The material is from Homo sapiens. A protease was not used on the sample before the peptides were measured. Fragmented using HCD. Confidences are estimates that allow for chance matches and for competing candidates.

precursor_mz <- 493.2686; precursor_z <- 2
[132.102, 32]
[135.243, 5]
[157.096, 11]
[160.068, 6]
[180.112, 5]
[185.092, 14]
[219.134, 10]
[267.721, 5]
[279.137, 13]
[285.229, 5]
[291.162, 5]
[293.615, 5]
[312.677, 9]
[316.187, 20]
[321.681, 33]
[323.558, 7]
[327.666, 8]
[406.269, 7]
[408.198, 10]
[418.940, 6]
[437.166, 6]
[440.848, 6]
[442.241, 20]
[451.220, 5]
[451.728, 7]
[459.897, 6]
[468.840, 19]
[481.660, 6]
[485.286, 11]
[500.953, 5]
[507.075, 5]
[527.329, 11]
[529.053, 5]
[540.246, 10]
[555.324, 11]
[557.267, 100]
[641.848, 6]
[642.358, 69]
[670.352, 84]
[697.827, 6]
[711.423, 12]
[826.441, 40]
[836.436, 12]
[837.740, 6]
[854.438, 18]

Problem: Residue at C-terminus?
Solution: It is leucine or isoleucine (L/I).

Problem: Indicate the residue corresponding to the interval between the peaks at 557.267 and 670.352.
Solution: The distance between the peaks is 113.085, which fits the residue mass of leucine or isoleucine (L/I), 113.084.

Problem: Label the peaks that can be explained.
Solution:
y1 132.102
internal-PS-CO 157.096
internal-PS 185.092
y2 219.134
b5++ 279.137
y3 316.187
b4 442.241
b5-NH3 540.246
b5 557.267
a6 642.358
b6 670.352
a8 826.441
b8 854.438

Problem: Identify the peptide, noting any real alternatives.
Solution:
1) DGLRDLPSI: almost certain

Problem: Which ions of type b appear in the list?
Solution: b4, b5, b6 and b8.

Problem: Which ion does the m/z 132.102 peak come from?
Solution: The signal at m/z 132.102 corresponds to y1, namely the last residue (I), charge 1+.

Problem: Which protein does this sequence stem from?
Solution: Phosphatidate phosphatase LPIN1 (LPIN1, Q14693), residues 456 to 464.